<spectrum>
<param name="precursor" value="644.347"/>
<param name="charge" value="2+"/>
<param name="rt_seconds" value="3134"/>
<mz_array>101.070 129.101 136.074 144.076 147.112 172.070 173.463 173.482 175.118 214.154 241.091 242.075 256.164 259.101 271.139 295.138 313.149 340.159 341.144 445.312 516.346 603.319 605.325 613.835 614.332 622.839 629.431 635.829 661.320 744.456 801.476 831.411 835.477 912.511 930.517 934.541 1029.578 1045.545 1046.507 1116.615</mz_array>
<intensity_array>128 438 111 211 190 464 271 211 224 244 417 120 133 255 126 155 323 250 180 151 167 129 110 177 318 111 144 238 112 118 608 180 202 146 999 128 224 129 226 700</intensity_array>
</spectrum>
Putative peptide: [+43.0058]-QSVEGDIAGLKK
Confidence in the match: 75%
Neutral mass: 1286.679 Da
Matched peaks: 101.070: immonium Q, 129.101: y(1)-H2O, 144.076: a(1), 147.112: y(1), 172.070: b(1), 241.091: b(2)-H2O, 242.075: b(2)-NH3, 259.101: b(2), 340.159: b(3)-H2O, 341.144: b(3)-NH3, 445.312: y(4), 516.346: y(5), 629.431: y(6), 635.829: parent-NH3++, 744.456: y(7), 801.476: y(8), 912.511: y(9)-H2O, 930.517: y(9), 1029.578: y(10), 1116.615: y(11)

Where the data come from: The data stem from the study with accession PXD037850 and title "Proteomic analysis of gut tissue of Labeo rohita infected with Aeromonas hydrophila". The sample analysed here came from Labeo rohita. Recorded for this sample: material: intestine tissue; treatment: vehicle (PBS injection); time: 48 hours post infection. Digested with trypsin. Peptides were fragmented with HCD and the spectra were recorded on Orbitrap Fusion.